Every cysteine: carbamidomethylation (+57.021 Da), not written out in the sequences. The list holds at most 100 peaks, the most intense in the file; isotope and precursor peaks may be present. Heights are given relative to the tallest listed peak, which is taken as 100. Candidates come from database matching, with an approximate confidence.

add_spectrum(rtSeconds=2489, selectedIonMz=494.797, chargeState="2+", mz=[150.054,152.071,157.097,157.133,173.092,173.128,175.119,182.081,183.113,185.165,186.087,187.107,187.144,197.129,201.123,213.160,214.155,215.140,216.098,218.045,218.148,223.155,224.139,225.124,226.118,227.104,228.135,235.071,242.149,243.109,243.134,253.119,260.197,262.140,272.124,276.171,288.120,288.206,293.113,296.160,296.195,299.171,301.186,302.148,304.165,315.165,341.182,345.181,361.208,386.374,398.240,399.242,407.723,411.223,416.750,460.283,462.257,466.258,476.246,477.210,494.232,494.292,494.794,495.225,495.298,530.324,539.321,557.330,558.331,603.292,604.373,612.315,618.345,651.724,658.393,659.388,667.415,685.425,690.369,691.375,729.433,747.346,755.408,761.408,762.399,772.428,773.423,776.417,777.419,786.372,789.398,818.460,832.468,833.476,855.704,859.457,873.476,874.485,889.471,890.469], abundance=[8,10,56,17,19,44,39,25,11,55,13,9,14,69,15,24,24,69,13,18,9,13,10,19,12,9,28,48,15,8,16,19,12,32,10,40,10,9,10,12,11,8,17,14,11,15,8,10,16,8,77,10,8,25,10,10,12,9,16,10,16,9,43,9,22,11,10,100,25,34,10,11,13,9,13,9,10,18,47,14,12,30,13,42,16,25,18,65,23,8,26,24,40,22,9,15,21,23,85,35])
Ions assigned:
| m/z | ion |
|---|---|
| 262.140 | y2+ +DK |
| 361.208 | y3+ +V |
| 557.330 | y5+ +PV |
| 685.425 | y6+ +K |
| 416.750 | y7++ +F |
| 157.097 | b2+ +GV |
| 304.165 | b3+ +F |
| 539.321 | y5-H2O+ |
| 667.415 | y6-H2O+ |
| 276.171 | a3+ |
| 494.794 | prec++ |
| 495.298 | prec++ isotope |
| 558.331 | y5+ isotope |
Candidate: GVFKPVVDK
Chance of being right: 0.98
Formula: C47H77N11O12; Calculated mass: 987.5753 Da; Intensity explained: 18%; Bond coverage: 5 of 8; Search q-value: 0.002; From protein: Alcohol dehydrogenase (adh1, O67374); Protein positions: 307-315; Observed mass: 987.579 Da; Order taken from the database: G1-V2, P5-V6, D8-K9
Probable second peptide in the scan: VGAATEAELK, 2+, precursor 494.77. Ions: b3+ 228.135, y2+ 260.197, b4+ 299.171, y6+ 690.369, y7+ 761.408

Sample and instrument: The sample was obtained from Aquifex aeolicus. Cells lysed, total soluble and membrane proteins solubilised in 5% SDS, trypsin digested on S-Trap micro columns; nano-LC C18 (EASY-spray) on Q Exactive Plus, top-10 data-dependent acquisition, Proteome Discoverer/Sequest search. Sample conditions: strain: VF5; material: cells; medium: SME mineral medium with thiosulfate under H2/CO2; time: late exponential phase; extract: total protein extract (5% SDS), S-Trap digestion. Digestion of the proteins employed trypsin. The method of fragmentation was HCD.